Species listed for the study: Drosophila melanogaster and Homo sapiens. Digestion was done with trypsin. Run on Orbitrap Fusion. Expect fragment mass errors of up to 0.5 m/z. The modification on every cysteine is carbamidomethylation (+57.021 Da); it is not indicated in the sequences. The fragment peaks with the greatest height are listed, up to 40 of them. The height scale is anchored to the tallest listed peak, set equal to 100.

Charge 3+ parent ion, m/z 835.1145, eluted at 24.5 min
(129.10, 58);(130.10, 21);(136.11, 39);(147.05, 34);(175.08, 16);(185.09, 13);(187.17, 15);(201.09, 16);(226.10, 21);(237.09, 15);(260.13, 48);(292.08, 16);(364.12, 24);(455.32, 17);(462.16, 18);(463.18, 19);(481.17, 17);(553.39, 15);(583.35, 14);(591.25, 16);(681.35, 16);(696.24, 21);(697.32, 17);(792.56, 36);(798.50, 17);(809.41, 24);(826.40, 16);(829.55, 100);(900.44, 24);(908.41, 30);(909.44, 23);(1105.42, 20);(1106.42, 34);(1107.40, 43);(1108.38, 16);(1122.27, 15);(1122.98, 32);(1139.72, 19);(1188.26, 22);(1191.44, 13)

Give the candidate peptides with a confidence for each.
KPATGQLLVYQLDDKEIESDLK
Chance of being right: 0.99

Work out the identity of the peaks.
[(129.10, "y1-H2O"), (136.11, "Imm-Y"), (147.05, "y1"), (226.10, "b2"), (260.13, "y2"), (292.08, "b6^2"), (462.16, "y4"), (481.17, "y8^2"), (583.35, "b6"), (591.25, "y5"), (681.35, "b18^3"), (696.24, "b7"), (792.56, "y21^3"), (798.50, "y13^2"), (809.41, "b8"), (900.44, "b16^2"), (908.41, "b9"), (1122.98, "b20^2"), (1139.72, "y20^2"), (1188.26, "y21^2"), (1191.44, "y10")]

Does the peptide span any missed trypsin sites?
It contains 1, located after K15.

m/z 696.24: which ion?
The annotation at m/z 696.24 is b7, which stands for the first 7 residues (KPATGQL), charge 1+.

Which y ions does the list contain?
y1, y2, y4, y5, y8, y10, y13, y20 and y21.